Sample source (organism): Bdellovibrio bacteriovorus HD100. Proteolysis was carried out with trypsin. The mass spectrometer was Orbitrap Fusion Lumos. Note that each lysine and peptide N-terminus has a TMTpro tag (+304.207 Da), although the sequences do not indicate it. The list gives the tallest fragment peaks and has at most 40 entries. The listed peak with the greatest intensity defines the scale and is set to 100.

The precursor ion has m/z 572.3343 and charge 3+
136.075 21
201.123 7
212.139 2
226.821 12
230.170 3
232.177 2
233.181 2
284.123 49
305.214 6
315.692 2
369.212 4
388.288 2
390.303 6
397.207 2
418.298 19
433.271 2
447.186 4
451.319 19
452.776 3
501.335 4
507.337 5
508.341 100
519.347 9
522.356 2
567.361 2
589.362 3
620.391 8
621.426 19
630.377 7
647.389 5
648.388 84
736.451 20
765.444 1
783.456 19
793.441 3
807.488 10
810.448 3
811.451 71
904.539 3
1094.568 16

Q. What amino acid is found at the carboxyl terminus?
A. It is lysine (K).

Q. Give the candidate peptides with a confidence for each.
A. ITEYPADIGK
Confidence in the match: 99%

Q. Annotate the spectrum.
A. immonium Y at 136.075; PAD internal at 284.123; whole tag at 305.214; a1 at 390.303; PADI internal at 397.207; b1 at 418.298; YPAD internal at 447.186; y1 at 451.319; y6^2 at 452.776; b2-H2O at 501.335; y2 at 508.341; b2 at 519.347; a3 at 620.391; y3 at 621.426; b3-H2O at 630.377; b3 at 648.388; y4 at 736.451; a4 at 783.456; b4-H2O at 793.441; y5 at 807.488; b4 at 811.451; y6 at 904.539; b7 at 1094.568

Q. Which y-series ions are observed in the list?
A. y1, y2, y3, y4, y5 and y6.

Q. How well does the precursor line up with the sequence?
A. Computed m/z 572.3339, giving +0.7 ppm error.

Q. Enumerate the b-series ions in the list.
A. b1, b2, b3, b4 and b7.